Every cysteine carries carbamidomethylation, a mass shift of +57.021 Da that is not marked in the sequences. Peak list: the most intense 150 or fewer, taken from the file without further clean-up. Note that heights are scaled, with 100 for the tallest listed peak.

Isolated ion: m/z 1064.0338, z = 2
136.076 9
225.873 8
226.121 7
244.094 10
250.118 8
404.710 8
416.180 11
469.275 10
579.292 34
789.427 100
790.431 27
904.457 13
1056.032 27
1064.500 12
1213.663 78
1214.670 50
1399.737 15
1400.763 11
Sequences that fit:
#1 ATQDPSQWPLVDPLPSYGR [0.90]
Modifications: none
Calculated mass: 2126.0433 Da
Precursor error: +4.6 ppm
Matched intensity: 79%
Backbone bonds with an ion: 6 of 18
Precursor neutral mass: 2126.053 Da
Assignments: 789.427 y7 | 1213.663 y11 | 1214.670 y11 M+1 | 579.292 y5 | 790.431 y7 M+1 | 1399.737 y12 | 904.457 y8 | 416.180 b4 | 244.094 int(QD) | 136.076 imm. Y

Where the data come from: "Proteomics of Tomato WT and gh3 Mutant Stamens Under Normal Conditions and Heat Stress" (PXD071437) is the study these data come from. Sample origin: Solanum lycopersicum. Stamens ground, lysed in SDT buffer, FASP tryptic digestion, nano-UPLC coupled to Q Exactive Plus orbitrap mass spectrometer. Experimental condition: strain: Micro-Tom; material: stamens from 10 mm floral buds. The protease here was trypsin.